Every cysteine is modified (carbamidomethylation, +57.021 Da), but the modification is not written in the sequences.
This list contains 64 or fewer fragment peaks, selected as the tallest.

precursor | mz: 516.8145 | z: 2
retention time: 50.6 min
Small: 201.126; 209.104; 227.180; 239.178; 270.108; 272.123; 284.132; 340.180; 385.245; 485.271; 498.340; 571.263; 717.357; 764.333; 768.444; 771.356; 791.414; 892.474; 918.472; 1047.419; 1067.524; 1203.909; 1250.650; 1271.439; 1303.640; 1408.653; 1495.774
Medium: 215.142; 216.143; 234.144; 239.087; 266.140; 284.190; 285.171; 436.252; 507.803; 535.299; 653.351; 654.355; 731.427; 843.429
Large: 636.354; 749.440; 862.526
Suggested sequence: GLIITSTLSK
ID confidence: 90%
Could also be: n/a
Mods: none | Formula: C46H85N11O15 | Theoretical neutral mass: 1031.6227 Da | Precursor error: -7.9 ppm | Matched intensity: 59% | Bonds covered: 5 of 9 | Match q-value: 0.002 | Protein: Enoyl-CoA delta isomerase 1, mitochondrial (eci1, A0A8K9Y5P0) | Protein positions: 94-103 | Species: Oncorhynchus mykiss | Neutral mass: 1031.614 Da | Order taken from the database: G1-L2, S6-L8, S9-K10
Matched peaks:
234.144	y_2
535.299	y_5
636.354	y_6
749.440	y_7
862.526	y_8
731.427	y_7-H2O
507.803	prec-H2O++

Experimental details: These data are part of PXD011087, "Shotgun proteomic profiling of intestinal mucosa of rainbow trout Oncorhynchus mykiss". Source organism: Oncorhynchus mykiss. Conditions of this sample: material: posterior intestinal mucosa; treatment: Yersinia ruckeri biotype 1 (CSF007-82) bath exposure; time: 3 days post exposure; extract: FASP tryptic digest. Enzyme used for proteolysis: trypsin. Note that the instrument was TripleTOF 5600.